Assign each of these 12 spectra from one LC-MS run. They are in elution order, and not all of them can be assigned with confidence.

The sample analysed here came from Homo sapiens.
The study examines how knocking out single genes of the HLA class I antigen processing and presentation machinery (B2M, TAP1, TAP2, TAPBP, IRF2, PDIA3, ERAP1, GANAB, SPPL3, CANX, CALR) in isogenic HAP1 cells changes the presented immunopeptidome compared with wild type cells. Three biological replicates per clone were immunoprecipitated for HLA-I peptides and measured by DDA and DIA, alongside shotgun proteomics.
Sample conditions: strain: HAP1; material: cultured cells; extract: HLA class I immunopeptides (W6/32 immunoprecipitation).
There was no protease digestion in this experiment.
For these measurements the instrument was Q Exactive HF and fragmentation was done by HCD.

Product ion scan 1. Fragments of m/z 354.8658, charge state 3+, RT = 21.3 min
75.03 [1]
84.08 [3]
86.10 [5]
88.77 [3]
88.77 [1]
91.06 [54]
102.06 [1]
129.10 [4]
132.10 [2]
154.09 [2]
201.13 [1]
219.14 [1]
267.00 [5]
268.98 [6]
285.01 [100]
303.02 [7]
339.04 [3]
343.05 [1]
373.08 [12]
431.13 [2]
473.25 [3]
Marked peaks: 132.10 y1, 219.14 y2, 473.25 y8-H2O^2+, 201.13 a2, 84.08 immonium K-NH3, 86.10 immonium L/I, 102.06 immonium E
Possible sequences: {"VEEKTKESL": 0.85}
Mass error: +14.2 ppm; Share of listed intensity explained: 7%; Cleavages seen: 2 of 8; Protein match: Prolyl 3-hydroxylase 1 (P3H1, Q32P28); Organism: Homo sapiens; Observed mass: 1061.576 Da; Order taken from the database: V1-E7

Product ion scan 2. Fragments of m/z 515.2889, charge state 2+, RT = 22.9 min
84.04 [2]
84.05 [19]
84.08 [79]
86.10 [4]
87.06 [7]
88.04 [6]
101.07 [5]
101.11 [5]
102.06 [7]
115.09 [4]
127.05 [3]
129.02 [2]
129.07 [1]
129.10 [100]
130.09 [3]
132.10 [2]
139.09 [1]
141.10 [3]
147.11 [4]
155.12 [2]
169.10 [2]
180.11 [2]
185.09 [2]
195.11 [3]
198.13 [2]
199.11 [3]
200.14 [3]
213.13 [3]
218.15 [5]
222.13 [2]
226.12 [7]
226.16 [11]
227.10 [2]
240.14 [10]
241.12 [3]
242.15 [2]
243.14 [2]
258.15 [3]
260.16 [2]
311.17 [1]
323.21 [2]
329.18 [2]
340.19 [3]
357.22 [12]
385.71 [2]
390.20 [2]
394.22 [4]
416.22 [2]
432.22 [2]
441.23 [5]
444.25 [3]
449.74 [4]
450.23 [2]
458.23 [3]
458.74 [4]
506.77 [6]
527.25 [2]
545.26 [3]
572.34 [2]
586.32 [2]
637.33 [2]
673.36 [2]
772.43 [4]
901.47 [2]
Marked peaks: 132.10 y1, 260.16 y2, 357.22 y3, 444.25 y4, 572.34 y5, 772.43 y7, 901.47 y8, 258.15 b2, 329.18 b3, 458.23 b4, 586.32 b5, 673.36 b6, 385.71 b7^2+, 449.74 b8^2+, 242.15 y2-H2O, 243.14 y2-NH3, 340.19 y3-NH3, 240.14 b2-H2O, 241.12 b2-NH3, 311.17 b3-H2O, 441.23 b8-NH3^2+, 101.11 a1, 506.77 p-NH3^2+, 416.22 internal AEKS, 84.05 immonium E-H2O, 84.08 immonium K-NH3, 86.10 immonium L/I, 101.07 immonium Q, 102.06 immonium E, 450.23 b8^2+ M+1
Possible sequences: {"KEAEKSPQL": 0.99}
Mass error: +12.6 ppm; Share of listed intensity explained: 49%; Cleavages seen: 8 of 8; Protein match: WD repeat-containing protein WRAP73 (WRAP73, Q9P2S5); Organism: Homo sapiens; Observed mass: 1028.563 Da; Order taken from the database: none

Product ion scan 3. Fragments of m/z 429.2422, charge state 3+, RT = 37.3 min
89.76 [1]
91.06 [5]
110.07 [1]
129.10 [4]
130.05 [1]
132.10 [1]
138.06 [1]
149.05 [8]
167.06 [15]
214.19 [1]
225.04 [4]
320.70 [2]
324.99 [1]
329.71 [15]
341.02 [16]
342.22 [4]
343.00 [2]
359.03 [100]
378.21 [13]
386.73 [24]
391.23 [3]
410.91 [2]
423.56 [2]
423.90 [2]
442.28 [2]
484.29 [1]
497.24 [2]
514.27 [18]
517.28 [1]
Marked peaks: 517.28 y4, 386.73 y6^2+, 514.27 b4, 378.21 y6-NH3^2+, 497.24 b4-NH3, 423.56 p-NH3^3+, 484.29 internal IDVR, 423.90 p-NH3^3+ M+1
Possible sequences: {"REIDVRIDRN": 0.40, "REIDVRLDRN": 0.20}
Mass alone cannot separate the I and L versions.
Observed mass: 1284.705 Da

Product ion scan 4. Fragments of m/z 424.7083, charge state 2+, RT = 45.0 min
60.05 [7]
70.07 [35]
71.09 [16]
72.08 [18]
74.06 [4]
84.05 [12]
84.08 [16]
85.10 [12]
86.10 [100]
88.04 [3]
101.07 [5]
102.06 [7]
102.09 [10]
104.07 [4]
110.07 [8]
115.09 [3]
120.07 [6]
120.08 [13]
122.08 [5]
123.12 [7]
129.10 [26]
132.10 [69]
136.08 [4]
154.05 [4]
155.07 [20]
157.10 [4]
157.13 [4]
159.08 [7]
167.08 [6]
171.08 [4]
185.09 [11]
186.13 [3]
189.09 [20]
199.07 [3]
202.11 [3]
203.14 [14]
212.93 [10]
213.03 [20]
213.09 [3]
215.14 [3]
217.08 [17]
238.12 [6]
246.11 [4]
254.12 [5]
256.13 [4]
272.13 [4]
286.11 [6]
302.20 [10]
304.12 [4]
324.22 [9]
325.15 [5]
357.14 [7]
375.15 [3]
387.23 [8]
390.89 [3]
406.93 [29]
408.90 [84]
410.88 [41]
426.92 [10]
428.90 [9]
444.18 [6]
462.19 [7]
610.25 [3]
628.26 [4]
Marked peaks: 132.10 y1, 203.14 y2, 387.23 y4, 217.08 b2, 304.12 b3, 375.15 b4, 462.19 b5, 199.07 b2-H2O, 286.11 b3-H2O, 357.14 b4-H2O, 444.18 b5-H2O, 628.26 b7-H2O, 60.05 a1, 189.09 a2, 238.12 internal ASP-H2O, 246.11 internal SAS, 254.12 internal SPS-H2O, 256.13 internal ASP, 272.13 internal SPS, 70.07 immonium P, 84.05 immonium E-H2O, 86.10 immonium L/I, 102.06 immonium E
Possible sequences: {"SESASPSAL": 0.99}
Mass error: +11.4 ppm; Share of listed intensity explained: 43%; Cleavages seen: 6 of 8; Protein match: RAF proto-oncogene serine/threonine-protein kinase (RAF1, P04049); Organism: Homo sapiens; Observed mass: 847.402 Da; Order taken from the database: S1-E2, P6-S7

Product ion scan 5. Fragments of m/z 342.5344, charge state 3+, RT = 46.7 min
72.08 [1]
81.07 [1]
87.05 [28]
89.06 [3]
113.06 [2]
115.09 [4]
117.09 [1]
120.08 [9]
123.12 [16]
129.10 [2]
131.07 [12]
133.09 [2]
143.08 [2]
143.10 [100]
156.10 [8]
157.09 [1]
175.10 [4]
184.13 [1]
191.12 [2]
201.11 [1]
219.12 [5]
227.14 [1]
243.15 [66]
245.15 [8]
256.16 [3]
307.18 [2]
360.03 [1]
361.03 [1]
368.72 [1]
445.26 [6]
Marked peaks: 368.72 y7^2+, 143.08 b2, 115.09 a2, 72.08 immonium V, 120.08 immonium F
Possible sequences: {"AAFGGTFKKV": 0.60}
Observed mass: 1024.581 Da

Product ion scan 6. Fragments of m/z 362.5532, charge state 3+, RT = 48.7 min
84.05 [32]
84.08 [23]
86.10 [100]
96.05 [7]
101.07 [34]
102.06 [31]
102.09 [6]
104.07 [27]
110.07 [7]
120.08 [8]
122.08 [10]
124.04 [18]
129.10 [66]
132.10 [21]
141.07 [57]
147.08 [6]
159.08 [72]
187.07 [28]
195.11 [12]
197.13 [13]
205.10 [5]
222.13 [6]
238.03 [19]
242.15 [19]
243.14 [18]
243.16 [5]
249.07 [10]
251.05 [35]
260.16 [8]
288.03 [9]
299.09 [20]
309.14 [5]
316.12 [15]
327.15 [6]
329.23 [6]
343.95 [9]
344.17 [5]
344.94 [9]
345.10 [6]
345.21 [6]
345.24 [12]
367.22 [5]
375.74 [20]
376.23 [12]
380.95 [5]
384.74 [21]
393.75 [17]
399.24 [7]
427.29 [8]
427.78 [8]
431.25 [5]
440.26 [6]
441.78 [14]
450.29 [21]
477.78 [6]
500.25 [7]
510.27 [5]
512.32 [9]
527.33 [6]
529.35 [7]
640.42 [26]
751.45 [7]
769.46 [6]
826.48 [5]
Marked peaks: 132.10 y1, 260.16 y2, 393.75 y6^2+, 450.29 y7^2+, 187.07 b2, 826.48 b7, 477.78 b8^2+, 242.15 y2-H2O, 243.14 y2-NH3, 769.46 y6-NH3, 384.74 y6-H2O^2+, 441.78 y7-NH3^2+, 159.08 a2, 399.24 internal EIR, 512.32 internal IREL, 527.33 internal RELK, 84.05 immonium E-H2O, 84.08 immonium K-NH3, 86.10 immonium L/I, 101.07 immonium Q, 102.06 immonium E, 243.16 y2-H2O M+1
Possible sequences: {"GEIRELKQL": 0.98}
Mass error: +12.6 ppm; Share of listed intensity explained: 48%; Cleavages seen: 4 of 8; Protein match: Coiled-coil domain-containing protein 85B (CCDC85B, Q15834); Organism: Homo sapiens; Observed mass: 1084.638 Da; Order taken from the database: G1-E2, R4-K7

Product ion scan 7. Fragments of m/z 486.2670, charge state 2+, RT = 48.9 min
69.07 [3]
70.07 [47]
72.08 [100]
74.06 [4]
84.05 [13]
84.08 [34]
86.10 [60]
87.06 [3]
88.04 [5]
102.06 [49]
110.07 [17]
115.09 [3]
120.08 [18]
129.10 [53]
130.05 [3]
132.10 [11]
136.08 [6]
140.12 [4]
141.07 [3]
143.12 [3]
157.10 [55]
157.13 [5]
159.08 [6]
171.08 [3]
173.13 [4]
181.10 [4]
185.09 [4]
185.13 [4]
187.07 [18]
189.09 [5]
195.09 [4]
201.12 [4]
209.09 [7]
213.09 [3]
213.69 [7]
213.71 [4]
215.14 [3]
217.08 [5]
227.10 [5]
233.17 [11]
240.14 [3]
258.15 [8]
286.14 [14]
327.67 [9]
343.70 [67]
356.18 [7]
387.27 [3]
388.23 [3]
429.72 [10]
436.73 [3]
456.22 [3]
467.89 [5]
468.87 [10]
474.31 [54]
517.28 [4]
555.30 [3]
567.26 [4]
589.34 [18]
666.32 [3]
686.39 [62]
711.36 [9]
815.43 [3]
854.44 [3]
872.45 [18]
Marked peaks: 132.10 y1, 387.27 y3, 474.31 y4, 589.34 y5, 686.39 y6, 343.70 y6^2+, 815.43 y7, 872.45 y8, 157.10 b2, 286.14 b3, 854.44 y8-H2O, 129.10 a2, 258.15 a3, 159.08 internal GE-CO, 185.09 internal PD-CO, 187.07 internal GE, 209.09 internal EP-H2O, 213.09 internal PD, 227.10 internal EP, 456.22 internal PDSR, 555.30 internal PDSRV, 70.07 immonium P, 72.08 immonium V, 84.05 immonium E-H2O, 86.10 immonium L/I, 88.04 immonium D, 102.06 immonium E
Possible sequences: {"VGEPDSRVL": 0.99}
Mass error: +11.4 ppm; Share of listed intensity explained: 75%; Cleavages seen: 7 of 8; Protein match: Disintegrin and metalloproteinase domain-containing protein 17 (ADAM17, P78536); Organism: Homo sapiens; Observed mass: 970.519 Da; Order taken from the database: R7-V8

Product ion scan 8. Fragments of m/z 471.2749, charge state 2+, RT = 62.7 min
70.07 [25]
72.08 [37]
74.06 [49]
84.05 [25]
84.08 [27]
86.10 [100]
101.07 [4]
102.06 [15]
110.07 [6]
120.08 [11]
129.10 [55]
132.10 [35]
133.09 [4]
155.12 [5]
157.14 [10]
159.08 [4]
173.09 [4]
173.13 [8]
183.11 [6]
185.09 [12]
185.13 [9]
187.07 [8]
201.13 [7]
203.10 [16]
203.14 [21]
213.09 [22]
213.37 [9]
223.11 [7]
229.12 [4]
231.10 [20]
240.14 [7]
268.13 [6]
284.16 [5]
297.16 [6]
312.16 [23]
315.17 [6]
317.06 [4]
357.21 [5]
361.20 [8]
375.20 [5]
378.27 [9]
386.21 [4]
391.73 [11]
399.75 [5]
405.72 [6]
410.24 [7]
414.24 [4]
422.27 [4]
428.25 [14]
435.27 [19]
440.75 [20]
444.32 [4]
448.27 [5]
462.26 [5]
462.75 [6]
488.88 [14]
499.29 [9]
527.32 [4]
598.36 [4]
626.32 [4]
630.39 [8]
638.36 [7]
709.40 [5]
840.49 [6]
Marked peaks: 132.10 y1, 203.14 y2, 499.29 y5, 840.49 y8, 231.10 b2, 185.13 y2-H2O, 213.09 b2-H2O, 312.16 b3-H2O, 74.06 a1, 203.10 a2, 462.26 p-H2O^2+, 201.13 internal EV-CO, 229.12 internal EV, 240.14 internal APA, 297.16 internal QAP, 410.24 internal LQAP, 70.07 immonium P, 72.08 immonium V, 84.05 immonium E-H2O, 86.10 immonium L/I, 101.07 immonium Q, 102.06 immonium E
Possible sequences: {"TEVLQAPAI": 0.98}
Mass error: +13.0 ppm; Share of listed intensity explained: 55%; Cleavages seen: 5 of 8; Protein match: Protein phosphatase 1 regulatory subunit 3F (PPP1R3F, Q6ZSY5); Organism: Homo sapiens; Observed mass: 940.535 Da; Order taken from the database: V3-L4, Q5-P7

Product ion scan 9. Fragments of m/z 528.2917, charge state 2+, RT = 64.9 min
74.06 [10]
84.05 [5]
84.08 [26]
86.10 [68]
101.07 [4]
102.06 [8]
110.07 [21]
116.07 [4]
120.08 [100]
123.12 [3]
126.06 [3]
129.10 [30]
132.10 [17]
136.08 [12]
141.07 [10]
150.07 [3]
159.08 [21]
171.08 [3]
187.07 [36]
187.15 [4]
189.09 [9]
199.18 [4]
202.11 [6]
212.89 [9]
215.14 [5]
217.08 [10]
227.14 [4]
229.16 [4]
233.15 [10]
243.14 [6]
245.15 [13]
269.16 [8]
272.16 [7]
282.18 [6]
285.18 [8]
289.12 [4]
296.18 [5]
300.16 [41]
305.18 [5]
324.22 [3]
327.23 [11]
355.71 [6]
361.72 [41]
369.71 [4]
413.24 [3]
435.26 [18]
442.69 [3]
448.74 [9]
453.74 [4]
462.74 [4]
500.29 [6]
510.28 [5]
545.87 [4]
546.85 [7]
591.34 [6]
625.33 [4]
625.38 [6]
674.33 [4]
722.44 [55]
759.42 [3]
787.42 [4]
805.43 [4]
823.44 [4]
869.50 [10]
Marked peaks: 132.10 y1, 269.16 y2, 625.38 y5, 722.44 y6, 361.72 y6^2+, 869.50 y7, 435.26 y7^2+, 187.07 b2, 674.33 b6, 787.42 b7, 462.74 b8^2+, 453.74 b8-H2O^2+, 159.08 a2, 759.42 a7, 591.34 internal PSRIH, 84.05 immonium E-H2O, 86.10 immonium L/I, 102.06 immonium E, 110.07 immonium H, 120.08 immonium F
Possible sequences: {"GEFPSRIHL": 0.99}
Mass error: +12.2 ppm; Share of listed intensity explained: 56%; Cleavages seen: 6 of 8; Protein match: F-box DNA helicase 1 (FBH1, Q8NFZ0); Organism: Homo sapiens; Observed mass: 1054.569 Da; Order taken from the database: G1-E2, S5-R6

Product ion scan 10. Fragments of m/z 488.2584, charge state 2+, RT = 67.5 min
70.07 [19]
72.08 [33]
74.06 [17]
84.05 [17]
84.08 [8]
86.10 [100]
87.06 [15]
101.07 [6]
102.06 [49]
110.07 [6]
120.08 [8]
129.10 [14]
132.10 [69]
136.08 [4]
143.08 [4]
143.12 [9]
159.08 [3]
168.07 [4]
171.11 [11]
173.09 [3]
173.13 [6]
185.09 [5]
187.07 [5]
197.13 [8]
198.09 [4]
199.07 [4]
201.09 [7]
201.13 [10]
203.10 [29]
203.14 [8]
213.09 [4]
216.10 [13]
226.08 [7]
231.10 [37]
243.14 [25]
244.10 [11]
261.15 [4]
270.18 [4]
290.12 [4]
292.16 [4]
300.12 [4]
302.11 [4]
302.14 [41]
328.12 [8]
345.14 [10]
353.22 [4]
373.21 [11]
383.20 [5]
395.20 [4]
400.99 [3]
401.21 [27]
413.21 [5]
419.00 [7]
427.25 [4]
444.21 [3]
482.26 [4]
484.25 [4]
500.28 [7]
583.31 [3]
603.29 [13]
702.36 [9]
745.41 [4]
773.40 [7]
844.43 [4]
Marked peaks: 132.10 y1, 261.15 y2, 231.10 b2, 302.14 b3, 401.21 b4, 500.28 b5, 243.14 y2-H2O, 213.09 b2-H2O, 383.20 b4-H2O, 482.26 b5-H2O, 583.31 b6-H2O, 74.06 a1, 203.10 a2, 373.21 a4, 143.12 internal AV-CO, 171.11 internal AV, 173.09 internal EA-CO, 173.13 internal VT-CO, 198.09 internal TN-H2O, 201.09 internal EA, 201.13 internal VT, 216.10 internal TN, 226.08 internal NE-H2O, 244.10 internal NE, 270.18 internal AVV, 345.14 internal TNE, 444.21 internal VTNE, 72.08 immonium V, 84.05 immonium E-H2O, 86.10 immonium L/I, 87.06 immonium N, 102.06 immonium E
Possible sequences: {"TEAVVTNEL": 0.99}
Mass error: +10.5 ppm; Share of listed intensity explained: 75%; Cleavages seen: 6 of 8; Protein match: Solute carrier family 53 member 1 (XPR1, Q9UBH6); Organism: Homo sapiens; Observed mass: 974.502 Da; Order taken from the database: T1-E2, T6-N7

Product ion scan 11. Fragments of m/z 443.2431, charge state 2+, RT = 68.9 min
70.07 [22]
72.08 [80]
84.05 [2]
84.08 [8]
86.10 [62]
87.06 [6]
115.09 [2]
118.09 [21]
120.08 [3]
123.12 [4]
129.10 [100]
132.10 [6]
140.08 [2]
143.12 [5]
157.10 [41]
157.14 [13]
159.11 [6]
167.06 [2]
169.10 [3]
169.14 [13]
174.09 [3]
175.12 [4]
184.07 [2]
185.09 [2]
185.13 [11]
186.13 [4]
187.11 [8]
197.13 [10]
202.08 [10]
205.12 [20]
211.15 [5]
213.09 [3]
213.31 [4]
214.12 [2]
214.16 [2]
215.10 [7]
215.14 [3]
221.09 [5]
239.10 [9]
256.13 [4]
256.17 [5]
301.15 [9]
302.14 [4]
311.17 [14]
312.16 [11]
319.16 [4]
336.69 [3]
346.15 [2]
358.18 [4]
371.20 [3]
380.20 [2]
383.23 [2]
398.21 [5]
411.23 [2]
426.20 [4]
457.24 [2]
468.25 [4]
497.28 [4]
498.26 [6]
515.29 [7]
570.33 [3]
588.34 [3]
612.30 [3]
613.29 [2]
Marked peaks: 118.09 y1, 205.12 y2, 319.16 y3, 515.29 y5, 157.10 b2, 256.17 b3, 371.20 b4, 468.25 b5, 187.11 y2-H2O, 301.15 y3-H2O, 302.14 y3-NH3, 497.28 y5-H2O, 498.26 y5-NH3, 612.30 y6-H2O, 613.29 y6-NH3, 129.10 a2, 169.14 internal PV-CO, 174.09 internal NS-CO, 184.07 internal NS-H2O, 185.09 internal DP-CO, 186.13 internal VN-CO, 197.13 internal PV, 202.08 internal NS, 213.09 internal DP, 214.12 internal VN, 215.10 internal VD, 311.17 internal PVN, 312.16 internal VDP, 398.21 internal PVNS, 411.23 internal VVDP, 426.20 internal DPVN, 70.07 immonium P, 72.08 immonium V, 87.06 immonium N
Possible sequences: {"GVVDPVNSV": 0.99}
Mass error: +12.7 ppm; Share of listed intensity explained: 70%; Cleavages seen: 7 of 8; Protein match: Desmoplakin (DSP, P15924); Organism: Homo sapiens; Observed mass: 884.472 Da; Order taken from the database: G1-V2

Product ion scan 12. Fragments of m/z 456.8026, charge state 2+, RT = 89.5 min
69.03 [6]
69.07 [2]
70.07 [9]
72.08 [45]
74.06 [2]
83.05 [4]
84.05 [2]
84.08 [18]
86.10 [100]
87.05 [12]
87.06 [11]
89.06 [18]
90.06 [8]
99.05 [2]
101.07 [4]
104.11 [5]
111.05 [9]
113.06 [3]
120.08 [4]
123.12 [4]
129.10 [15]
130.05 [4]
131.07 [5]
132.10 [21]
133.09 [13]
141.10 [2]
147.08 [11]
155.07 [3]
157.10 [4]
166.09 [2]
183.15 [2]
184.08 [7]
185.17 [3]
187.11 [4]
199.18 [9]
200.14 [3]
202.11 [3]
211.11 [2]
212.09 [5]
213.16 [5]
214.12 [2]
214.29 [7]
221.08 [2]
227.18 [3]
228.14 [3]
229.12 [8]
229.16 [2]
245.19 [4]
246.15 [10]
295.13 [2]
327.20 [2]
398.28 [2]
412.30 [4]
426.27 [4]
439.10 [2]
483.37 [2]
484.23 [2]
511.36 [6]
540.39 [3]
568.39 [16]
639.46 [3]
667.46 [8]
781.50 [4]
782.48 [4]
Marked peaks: 132.10 y1, 246.15 y2, 412.30 b4, 511.36 b5, 568.39 b6, 667.46 b7, 781.50 b8, 228.14 y2-H2O, 229.12 y2-NH3, 327.20 y3-H2O, 483.37 a5, 540.39 a6, 639.46 a7, 129.10 internal VG-CO, 157.10 internal VG, 185.17 internal LV-CO, 213.16 internal LV, 214.12 internal VN, 72.08 immonium V, 84.08 immonium K-NH3, 86.10 immonium L/I, 87.06 immonium N
Possible sequences: {"KLGLVGVNL": 0.99}
Mass error: +11.2 ppm; Share of listed intensity explained: 59%; Cleavages seen: 5 of 8; Protein match: ATP-citrate synthase (ACLY, P53396); Organism: Homo sapiens; Observed mass: 911.591 Da; Order taken from the database: K1-L4